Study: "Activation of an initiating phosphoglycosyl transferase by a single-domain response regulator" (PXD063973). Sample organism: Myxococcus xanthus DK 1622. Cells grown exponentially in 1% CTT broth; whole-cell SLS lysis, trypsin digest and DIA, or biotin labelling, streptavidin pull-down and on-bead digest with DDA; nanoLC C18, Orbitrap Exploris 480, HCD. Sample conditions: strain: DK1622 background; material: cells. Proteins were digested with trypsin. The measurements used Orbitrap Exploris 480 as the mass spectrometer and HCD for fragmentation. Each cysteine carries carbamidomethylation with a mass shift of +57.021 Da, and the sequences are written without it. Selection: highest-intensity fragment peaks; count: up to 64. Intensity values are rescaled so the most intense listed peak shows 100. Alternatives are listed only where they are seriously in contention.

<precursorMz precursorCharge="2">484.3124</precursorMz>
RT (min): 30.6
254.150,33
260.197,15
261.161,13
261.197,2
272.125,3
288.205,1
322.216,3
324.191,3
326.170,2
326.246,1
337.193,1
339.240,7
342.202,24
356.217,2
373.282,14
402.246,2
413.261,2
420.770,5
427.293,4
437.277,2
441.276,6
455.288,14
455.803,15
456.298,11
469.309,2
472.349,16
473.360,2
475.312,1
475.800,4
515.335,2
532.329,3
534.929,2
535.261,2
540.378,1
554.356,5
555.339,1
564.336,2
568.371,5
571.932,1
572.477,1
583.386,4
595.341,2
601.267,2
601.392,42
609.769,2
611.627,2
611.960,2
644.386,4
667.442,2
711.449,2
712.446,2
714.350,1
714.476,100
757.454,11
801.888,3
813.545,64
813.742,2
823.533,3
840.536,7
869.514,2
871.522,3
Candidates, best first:
1) GPVIEVLLK (confident)
Chemical formula: C46H82N10O12
Calculated mass: 966.6114 Da
Mass error: -1.2 ppm
Bonds covered: 7 of 8
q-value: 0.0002
Protein: Uncharacterized protein (MXAN_6932, Q1CX27)
Position in protein: 386-394
Species: Myxococcus xanthus
Interpreted peaks:
y2 260.197
y3 373.282
y4 472.349
y5 601.392
y6 714.476
y7 813.545
y8++ 455.803
b3 254.150
b6 595.341
y5-H2O 583.386
prec-H2O++ 475.312
prec-NH3++ 475.800
internal VIE-H2O 324.191
internal VIE 342.202
Looks chimeric with: LVLELLNR (2+, m/z 485.31): b3 326.246, y3 402.246, b4 455.288, b5 568.371, y6 757.454